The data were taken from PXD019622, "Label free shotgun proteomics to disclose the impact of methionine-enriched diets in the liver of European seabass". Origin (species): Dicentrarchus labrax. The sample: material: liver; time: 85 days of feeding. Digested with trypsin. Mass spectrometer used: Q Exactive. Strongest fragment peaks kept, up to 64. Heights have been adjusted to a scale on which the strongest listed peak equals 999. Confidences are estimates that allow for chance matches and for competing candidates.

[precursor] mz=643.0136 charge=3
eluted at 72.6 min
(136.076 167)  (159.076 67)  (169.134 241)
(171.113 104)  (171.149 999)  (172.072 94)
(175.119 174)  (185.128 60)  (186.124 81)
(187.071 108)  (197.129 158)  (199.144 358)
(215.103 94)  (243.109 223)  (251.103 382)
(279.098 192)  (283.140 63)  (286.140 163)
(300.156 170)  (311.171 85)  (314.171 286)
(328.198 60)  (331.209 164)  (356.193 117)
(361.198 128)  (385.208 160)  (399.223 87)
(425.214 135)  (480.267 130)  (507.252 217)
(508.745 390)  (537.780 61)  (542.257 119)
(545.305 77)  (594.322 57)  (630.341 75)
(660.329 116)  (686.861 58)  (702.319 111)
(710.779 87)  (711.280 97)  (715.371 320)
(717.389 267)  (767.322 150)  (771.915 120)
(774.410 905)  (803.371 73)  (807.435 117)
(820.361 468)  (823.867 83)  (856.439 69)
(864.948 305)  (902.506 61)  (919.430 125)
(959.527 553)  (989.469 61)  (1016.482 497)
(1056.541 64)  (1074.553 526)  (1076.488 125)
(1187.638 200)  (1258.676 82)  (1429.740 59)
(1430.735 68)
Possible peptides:
1) VVDALGNAIDGKGPLGSSTR | 0.99
Calculated monoisotopic mass: 1926.0171 Da | Share of listed intensity explained: 63% | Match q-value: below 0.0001 | Measured neutral mass: 1926.019 Da
Interpreted peaks: internal-DA-CO 159.076 | internal-LG 171.113 | a2 171.149 | internal-GN 172.072 | y1 175.119 | internal-AL 185.128 | internal-GK 186.124 | internal-DA 187.071 | b2 199.144 | internal-VD 215.103 | internal-GNA 243.109 | internal-VDA 286.140 | internal-DAL 300.156 | b3 314.171 | internal-ALGN 356.193 | b4 385.208 | internal-VDAL 399.223 | y10 2+ 480.267 | y5 507.252 | y11 2+ 537.780 | y12 2+ 594.322 | y14 2+ 686.861 | y15 2+ 715.371 | y7 717.389 | y16 2+ 771.915 | y8 774.410 | y17 2+ 807.435 | y18-NH3 2+ 856.439 | y18 2+ 864.948 | y9 902.506 | y10 959.527 | y11-H2O 1056.541 | y11 1074.553 | y12 1187.638 | y13 1258.676 | y15 1429.740 | y15 isotope 1430.735